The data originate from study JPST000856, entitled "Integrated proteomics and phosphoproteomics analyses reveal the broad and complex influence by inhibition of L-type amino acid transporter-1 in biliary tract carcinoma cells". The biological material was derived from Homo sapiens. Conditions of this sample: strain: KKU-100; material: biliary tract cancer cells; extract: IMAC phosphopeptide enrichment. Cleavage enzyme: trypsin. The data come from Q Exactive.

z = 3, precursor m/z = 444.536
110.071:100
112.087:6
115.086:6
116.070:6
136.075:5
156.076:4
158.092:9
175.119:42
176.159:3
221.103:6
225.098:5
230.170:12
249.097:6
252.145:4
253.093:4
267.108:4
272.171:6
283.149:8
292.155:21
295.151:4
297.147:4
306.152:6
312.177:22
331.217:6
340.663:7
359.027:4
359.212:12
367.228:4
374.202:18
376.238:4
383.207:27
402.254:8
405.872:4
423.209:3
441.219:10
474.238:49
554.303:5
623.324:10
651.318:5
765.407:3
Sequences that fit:
1. [+229.1629]-EDHS[+79.9663]LEHR	very high, 99%
Formula: C49[13C]4H84N16[15N]O21P; Theoretical neutral mass: 1330.5870 Da; Intensity explained: 69%; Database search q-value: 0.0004; Observed mass: 1330.586 Da; Stretches of unproven order: none
Peaks accounted for: imm(H) 110.071 | imm(R-NH3) 112.087 | y1-NH3 158.092 | y1 175.119 | internal DH-CO 225.098 | intact tag 230.170 | internal EH-H2O 249.097 | internal DH 253.093 | internal EH 267.108 | y2-NH3 295.151 | b3-H2O^2+ 297.147 | b3^2+ 306.152 | y2 312.177 | a1 331.217 | b4-H3PO4^2+ 340.663 | b1 359.212 | y3-H2O 423.209 | y3 441.219 | b2 474.238 | y4 554.303 | y5-H3PO4 623.324